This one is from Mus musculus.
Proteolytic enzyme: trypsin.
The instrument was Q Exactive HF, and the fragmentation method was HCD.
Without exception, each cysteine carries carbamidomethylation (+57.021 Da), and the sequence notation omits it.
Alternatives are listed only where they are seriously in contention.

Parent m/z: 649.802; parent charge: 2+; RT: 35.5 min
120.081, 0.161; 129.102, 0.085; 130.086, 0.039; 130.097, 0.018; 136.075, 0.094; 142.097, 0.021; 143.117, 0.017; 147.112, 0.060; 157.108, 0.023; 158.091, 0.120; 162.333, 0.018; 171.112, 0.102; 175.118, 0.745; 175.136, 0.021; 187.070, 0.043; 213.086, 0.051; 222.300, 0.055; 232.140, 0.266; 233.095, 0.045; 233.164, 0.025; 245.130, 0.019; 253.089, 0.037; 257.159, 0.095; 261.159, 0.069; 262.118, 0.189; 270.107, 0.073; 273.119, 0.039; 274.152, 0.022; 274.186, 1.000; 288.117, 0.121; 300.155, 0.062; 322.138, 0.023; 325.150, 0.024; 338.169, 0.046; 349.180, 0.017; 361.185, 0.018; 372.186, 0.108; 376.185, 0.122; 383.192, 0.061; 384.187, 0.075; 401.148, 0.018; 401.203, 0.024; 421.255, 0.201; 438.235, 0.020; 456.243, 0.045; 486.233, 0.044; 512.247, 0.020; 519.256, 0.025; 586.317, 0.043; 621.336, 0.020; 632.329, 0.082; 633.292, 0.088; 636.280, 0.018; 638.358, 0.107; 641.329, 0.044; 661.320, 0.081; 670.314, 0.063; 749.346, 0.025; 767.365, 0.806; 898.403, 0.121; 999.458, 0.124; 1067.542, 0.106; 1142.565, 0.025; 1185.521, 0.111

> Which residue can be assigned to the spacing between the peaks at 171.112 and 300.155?
The distance between the peaks is 129.043, which fits the residue mass of glutamate (E), 129.043.

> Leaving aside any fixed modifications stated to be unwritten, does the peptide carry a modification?
No, none.

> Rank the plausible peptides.
IGETMPSAYSSR
How sure: 99%
Alternatives: nothing close

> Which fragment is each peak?
imm Y at 136.075 | a2 at 143.117 | y1-H2O at 157.108 | y1-NH3 at 158.091 | b2 at 171.112 | y1 at 175.118 | internal-GET-H2O at 270.107 | internal-GET at 288.117 | b3 at 300.155 | internal-SAY at 322.138 | y3 at 349.180 | b4-H2O at 383.192 | y7++ at 384.187 | b4 at 401.203 | y4 at 512.247 | y6 at 670.314 | y7-H2O at 749.346 | y7 at 767.365 | y8 at 898.403 | y9 at 999.458 | y11 at 1185.521

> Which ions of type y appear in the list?
y1, y3, y4, y6, y7, y8, y9 and y11.

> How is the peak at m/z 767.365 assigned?
That's y7 at m/z 767.365, in other words the last 7 residues (PSAYSSR), charge 1+.

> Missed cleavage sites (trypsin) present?
No missed cleavages.